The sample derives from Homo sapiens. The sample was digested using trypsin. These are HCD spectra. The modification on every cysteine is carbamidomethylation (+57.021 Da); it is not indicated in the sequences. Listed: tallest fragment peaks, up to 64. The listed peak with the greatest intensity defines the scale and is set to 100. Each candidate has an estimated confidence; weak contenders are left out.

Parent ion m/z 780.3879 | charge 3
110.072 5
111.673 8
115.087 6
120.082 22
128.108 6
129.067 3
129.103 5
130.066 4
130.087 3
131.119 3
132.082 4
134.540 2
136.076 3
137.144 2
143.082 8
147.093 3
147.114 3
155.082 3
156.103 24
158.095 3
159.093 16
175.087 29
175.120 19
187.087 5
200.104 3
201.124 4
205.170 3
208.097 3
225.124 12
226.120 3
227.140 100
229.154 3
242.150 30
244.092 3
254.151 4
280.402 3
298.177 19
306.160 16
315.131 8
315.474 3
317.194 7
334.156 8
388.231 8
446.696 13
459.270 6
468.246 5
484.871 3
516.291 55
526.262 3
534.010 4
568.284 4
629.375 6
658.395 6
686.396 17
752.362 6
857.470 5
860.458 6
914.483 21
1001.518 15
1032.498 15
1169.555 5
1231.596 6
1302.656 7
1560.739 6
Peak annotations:
internal-AA-CO 115.09
a1 128.11
internal-AG 129.07
internal-AA 143.08
internal-GP 155.08
b1 156.10
y1-NH3 158.10
immonium W 159.09
y1 175.12
internal-AAG 200.10
b2 227.14
internal-LGA 242.15
internal-AGD 244.09
internal-PGV 254.15
b3 298.18
internal-AAGD 315.13
y3 317.19
y4 388.23
y5 459.27
y6 516.29
y7 629.38
y8 686.40
y10 857.47
y11 914.48
y12 1001.52
y14 1231.60
y15 1302.66
Top hit: [Acetyl]-LAAGDGPGVWAAETSGGNGLGAAAAR 0.99
Modifications: acetylation on the N-terminus | Precursor error: +5.0 ppm | Explained intensity: 64% | Backbone bonds with an ion: 15 of 25 | Source protein: Ubiquitin carboxyl-terminal hydrolase MINDY-2 (MINDY2, Q8NBR6) | Residues: 35-60 | Measured neutral mass: 2338.142 Da | Order not shown by the fragments: G4-A11, E13-T14, G17-N18